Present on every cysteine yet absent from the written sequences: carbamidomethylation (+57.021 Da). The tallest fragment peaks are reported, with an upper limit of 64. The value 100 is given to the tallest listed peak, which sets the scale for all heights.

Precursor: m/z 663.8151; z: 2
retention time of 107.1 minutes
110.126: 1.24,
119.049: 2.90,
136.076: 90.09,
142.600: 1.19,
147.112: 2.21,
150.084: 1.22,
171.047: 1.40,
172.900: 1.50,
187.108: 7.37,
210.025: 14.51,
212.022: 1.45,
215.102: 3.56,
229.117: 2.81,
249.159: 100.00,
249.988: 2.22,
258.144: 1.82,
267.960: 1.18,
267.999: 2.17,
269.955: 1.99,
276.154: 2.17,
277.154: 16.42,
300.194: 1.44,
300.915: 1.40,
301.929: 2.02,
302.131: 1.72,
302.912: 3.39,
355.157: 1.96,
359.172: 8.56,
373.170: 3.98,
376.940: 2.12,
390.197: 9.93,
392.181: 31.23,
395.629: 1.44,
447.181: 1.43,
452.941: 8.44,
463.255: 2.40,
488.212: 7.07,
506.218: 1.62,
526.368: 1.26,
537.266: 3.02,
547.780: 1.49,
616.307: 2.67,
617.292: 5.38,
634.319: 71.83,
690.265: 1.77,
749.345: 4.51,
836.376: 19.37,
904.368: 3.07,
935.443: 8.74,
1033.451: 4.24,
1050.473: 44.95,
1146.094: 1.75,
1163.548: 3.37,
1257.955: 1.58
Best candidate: YIDVSDPFNEK
Confidence: firm, 99%
Modified residues: none
Matched intensity: 86%
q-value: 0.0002
Neutral mass: 1325.616 Da
Stretches of unproven order: none
Ions assigned: y1 +K at 147.112 | y2 +E at 276.154 | y3 +N at 390.197 | y4 +F at 537.266 | y5 +P at 634.319 | y6 +D at 749.345 | y7 +S at 836.376 | y8 +V at 935.443 | y9 +D at 1050.473 | y10 +I at 1163.548 | b2 +YI at 277.154 | b3 +D at 392.181 | y2-H2O at 258.144 | y3-NH3 at 373.170 | y5-H2O at 616.307 | y5-NH3 at 617.292 | b9-H2O at 1033.451 | a2 at 249.159 | internal VS at 187.108 | internal DV at 215.102 | internal ID at 229.117 | internal DVS at 302.131 | internal PFN at 359.172 | internal PFNE at 488.212 | imm Y at 136.076

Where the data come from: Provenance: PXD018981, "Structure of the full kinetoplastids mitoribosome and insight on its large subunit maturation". Species listed for the study: Leishmania tarentolae and Trypanosoma cruzi cruzi. Digestion of the proteins employed trypsin. The mass spectrometer was Q Exactive.